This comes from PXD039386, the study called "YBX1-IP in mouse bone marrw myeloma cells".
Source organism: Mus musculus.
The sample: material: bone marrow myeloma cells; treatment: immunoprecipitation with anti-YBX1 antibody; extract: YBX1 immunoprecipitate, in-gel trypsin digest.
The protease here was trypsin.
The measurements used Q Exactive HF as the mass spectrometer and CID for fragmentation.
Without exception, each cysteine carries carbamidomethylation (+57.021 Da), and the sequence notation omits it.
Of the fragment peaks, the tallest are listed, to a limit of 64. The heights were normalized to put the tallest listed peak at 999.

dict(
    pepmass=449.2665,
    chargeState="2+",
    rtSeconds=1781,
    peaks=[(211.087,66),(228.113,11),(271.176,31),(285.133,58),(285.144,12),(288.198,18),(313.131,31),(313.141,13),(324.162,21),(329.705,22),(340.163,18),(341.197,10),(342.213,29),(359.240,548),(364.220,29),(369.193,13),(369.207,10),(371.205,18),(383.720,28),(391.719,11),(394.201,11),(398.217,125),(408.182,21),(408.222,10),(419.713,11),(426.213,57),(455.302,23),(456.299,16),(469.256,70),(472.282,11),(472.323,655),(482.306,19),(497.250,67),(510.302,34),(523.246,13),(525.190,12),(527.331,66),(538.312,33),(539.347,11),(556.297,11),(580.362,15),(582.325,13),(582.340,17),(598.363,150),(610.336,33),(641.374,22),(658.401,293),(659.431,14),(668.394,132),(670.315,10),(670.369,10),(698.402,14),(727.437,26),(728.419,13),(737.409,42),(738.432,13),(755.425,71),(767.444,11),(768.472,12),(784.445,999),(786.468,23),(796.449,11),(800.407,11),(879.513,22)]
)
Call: LGS[-18.0106]WLAIR (probable, 90%)
Elemental formula: C43H68N12O9; Precursor mass error: -5.3 ppm; Explained intensity: 70%; Bonds covered: 6 of 7; Protein: Tight junction protein 1 (Tjp1, P39447); Protein positions: 554-561; Species: Mus musculus; Observed mass: 896.518 Da; Order not fixed by the main ion series: I7-R8
Matched peaks:
mz,ion
271.18,y2-NH3
288.20,y2
313.13,int(GS[-18.0106]W)
329.71,y5++
342.21,y3-NH3
359.24,y3
364.22,y6++
369.19,int(S[-18.0106]WL)
371.21,int(WLA)
383.72,y7-H2O++
398.22,a4
426.21,b4
455.30,y4-NH3
472.32,y4
582.34,a6
610.34,b6
641.37,y5-NH3
658.40,y5
784.45,y7